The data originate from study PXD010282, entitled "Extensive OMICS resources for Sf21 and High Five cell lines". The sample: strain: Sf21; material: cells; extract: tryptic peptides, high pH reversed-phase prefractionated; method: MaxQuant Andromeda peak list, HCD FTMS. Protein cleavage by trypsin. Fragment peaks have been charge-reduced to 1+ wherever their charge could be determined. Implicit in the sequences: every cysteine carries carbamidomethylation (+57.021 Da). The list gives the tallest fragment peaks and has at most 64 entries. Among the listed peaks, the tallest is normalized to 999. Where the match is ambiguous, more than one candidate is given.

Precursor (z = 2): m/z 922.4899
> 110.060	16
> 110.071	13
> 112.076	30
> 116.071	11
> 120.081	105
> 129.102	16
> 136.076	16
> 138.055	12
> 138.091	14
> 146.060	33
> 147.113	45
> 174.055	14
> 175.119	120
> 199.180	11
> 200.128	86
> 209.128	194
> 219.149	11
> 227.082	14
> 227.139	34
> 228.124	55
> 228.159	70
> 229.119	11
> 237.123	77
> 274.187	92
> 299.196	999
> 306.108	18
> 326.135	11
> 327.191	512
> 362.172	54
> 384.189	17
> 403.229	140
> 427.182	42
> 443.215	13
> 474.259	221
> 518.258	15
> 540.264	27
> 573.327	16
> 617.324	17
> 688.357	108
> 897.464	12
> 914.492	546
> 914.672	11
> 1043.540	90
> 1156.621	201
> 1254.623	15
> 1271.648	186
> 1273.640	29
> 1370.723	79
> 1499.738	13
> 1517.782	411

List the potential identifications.
RAVFVDLEPTVVDEVR
Estimated confidence: fairly high
Alternatives: none found

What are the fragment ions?
914.49 is y(8) | 1517.78 is y(13) | 1156.62 is y(10) | 1271.65 is y(11) | 403.23 is y(3) | 175.12 is y(1) | 120.08 is F immonium | 274.19 is y(2) | 1043.54 is y(9) | 1370.72 is y(12) | 362.17 is internal FVD | 617.32 is y(5) | 518.26 is y(4) | 1254.62 is y(11)-NH3 | 443.22 is internal VVDE | 897.46 is y(8)-NH3 | 229.12 is internal DL

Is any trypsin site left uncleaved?
Uncut after R1; total 1.

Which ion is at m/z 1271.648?
m/z 1271.648 represents y(11), namely the last 11 residues (DLEPTVVDEVR), charge 1+.

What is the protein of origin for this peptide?
Tubulin alpha chain (SFRICE_001738, A0A2H1V6C6, Spodoptera frugiperda), residues 72 to 87; it is shared, with other genes numbering 3.